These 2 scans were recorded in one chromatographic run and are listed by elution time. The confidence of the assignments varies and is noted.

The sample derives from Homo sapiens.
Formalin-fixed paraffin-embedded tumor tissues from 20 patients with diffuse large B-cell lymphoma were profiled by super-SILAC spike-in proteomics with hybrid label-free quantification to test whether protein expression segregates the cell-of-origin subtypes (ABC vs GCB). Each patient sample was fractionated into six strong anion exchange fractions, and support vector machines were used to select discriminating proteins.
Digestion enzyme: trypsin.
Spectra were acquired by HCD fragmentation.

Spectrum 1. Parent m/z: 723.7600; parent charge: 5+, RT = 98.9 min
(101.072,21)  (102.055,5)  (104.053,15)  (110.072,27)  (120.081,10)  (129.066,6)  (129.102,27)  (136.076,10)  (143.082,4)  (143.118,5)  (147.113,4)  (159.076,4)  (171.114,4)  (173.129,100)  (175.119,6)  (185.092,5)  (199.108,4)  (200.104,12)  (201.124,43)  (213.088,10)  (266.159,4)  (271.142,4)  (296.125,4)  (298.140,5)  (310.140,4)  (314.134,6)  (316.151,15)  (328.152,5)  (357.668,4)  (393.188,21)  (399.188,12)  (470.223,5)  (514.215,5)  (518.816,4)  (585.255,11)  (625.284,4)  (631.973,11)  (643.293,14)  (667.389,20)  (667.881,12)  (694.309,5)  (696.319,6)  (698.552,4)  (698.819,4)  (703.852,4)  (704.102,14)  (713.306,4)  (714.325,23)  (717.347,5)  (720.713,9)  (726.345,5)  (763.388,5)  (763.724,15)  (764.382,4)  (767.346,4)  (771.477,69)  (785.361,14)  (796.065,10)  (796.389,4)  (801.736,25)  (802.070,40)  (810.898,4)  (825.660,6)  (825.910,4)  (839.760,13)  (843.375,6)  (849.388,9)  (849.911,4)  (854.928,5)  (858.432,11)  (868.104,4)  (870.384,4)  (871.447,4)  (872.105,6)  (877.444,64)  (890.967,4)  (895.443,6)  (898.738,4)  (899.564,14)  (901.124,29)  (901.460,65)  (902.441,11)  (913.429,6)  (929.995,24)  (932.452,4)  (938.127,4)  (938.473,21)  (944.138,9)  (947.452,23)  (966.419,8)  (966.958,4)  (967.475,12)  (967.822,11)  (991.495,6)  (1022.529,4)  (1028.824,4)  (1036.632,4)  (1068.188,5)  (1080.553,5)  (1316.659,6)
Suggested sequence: TVDPTEAAQAGGLDEDGKGPEQNPAEHKPSVIVTR via the M+1 peak (0.80)
Assignments:
imm. Q	101.072
imm. E	102.055
imm. H	110.072
internal-AG	129.066
internal-AA	143.082
internal-GL-28	143.118
internal-GL	171.114
a2	173.129
y1	175.119
internal-PS	185.092
internal-PT	199.108
internal-AQ	200.104
b2	201.124
internal-DP	213.088
internal-HK	266.159
internal-AAQ	271.142
internal-DPT-18	296.125
b3-18	298.140
internal-PTE-18	310.140
internal-DPT	314.134
b3	316.151
internal-PTE	328.152
internal-PTEA	399.188
internal-PTEAA	470.223
y9^2+	518.816
b6-18	625.284
b6	643.293
y12^2+	667.389
b7-18	696.319
b7	714.325
y21^3+	763.388
y21^3+ isotope	763.724
b8-18	767.346
y7	771.477
b8	785.361
y22^3+	801.736
y22^3+ isotope	802.070
y24^3+	858.432
y25^3+	877.444
y8	899.564
y26^3+	901.124
y26^3+ isotope	901.460
b9	913.429
y17^2+	929.995
y28^3+	967.475
y9	1036.632

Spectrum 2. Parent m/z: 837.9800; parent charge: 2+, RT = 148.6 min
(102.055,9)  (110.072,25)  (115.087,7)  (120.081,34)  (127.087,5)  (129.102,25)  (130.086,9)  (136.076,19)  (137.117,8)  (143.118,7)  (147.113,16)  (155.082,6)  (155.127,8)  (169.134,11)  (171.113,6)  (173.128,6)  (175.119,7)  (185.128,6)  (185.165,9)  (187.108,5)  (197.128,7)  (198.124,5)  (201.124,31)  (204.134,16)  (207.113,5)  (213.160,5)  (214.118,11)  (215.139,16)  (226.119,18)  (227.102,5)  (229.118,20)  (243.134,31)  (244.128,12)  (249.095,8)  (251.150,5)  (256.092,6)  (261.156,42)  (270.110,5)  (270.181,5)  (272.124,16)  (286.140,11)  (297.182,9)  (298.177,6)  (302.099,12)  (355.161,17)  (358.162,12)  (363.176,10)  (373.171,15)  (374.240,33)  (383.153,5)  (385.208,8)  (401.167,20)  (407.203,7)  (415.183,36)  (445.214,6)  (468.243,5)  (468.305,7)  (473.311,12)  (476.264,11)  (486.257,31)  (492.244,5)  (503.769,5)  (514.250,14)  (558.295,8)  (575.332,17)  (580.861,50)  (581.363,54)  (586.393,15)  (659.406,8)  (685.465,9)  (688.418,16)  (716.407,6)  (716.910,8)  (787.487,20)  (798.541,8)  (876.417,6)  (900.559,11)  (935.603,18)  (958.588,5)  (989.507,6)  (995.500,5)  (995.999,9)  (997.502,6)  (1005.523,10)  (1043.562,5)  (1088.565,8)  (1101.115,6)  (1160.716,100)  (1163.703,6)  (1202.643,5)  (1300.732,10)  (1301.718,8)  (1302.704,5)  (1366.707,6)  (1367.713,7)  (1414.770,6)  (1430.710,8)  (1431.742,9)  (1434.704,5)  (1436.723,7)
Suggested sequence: IEDGVPQHLVLVLGGK via the M+1 peak (0.90)
Assignments:
imm. E	102.055
imm. H	110.072
y1-18	129.102
y1-17	130.086
internal-LG-28	143.118
y1	147.113
internal-VP-28	169.134
internal-LG	171.113
internal-LV-28	185.165
y2-17	187.108
internal-VP	197.128
internal-PQ-28	198.124
y2	204.134
internal-LV	213.160
a2	215.139
internal-PQ	226.119
b2	243.134
y3-17	244.128
internal-HL	251.150
y3	261.156
internal-VLG	270.181
internal-DGV	272.124
internal-EDG	302.099
b3	358.162
internal-PQH	363.176
y4	374.240
internal-EDGV	401.167
b4	415.183
y9^2+	468.305
y5	473.311
internal-PQHL	476.264
b9-18^2+	486.257
b5	514.250
internal-PQHLV	575.332
y11^2+	580.861
y11^2+ isotope	581.363
y6	586.393
y7	685.465
internal-PQHLVL	688.418
y8	798.541
b8	876.417
y9	935.603
b9	989.507
b10	1088.565
y11	1160.716
b12	1300.732